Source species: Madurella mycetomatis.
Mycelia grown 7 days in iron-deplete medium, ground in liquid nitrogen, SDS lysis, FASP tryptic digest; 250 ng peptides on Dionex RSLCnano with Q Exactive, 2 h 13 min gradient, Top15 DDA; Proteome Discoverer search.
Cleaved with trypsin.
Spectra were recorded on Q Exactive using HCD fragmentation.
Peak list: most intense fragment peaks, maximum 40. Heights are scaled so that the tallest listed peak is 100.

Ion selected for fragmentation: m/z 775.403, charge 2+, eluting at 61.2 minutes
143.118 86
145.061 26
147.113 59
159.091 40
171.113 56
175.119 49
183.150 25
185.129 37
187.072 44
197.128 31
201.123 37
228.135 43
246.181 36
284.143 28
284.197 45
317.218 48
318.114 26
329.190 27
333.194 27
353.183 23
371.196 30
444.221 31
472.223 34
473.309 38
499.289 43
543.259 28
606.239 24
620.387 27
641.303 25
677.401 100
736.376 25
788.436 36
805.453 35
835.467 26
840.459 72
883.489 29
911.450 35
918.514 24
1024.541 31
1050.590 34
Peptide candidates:
- GLGSGEMLQGFGVAVK - confident, 99%
Modified residues: none; Calculated monoisotopic mass: 1548.7970 Da; Bonds covered: 8 of 15; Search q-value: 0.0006; Protein: Glutathione reductase (MMYC01_201999, A0A175WHE1); Organism: Madurella mycetomatis; Neutral mass: 1548.791 Da; Cleavage: one end was not made by the enzyme; Order taken from the database: G1-L2, S4-L8, G10-F11, G12-V13
Annotation: 143.118 a2, 147.113 y1, 171.113 b2, 228.135 b3, 246.181 y2, 317.218 y3, 318.114 int. GEM, 473.309 y5, 677.401 y7, 788.436 y8-NH3, 805.453 y8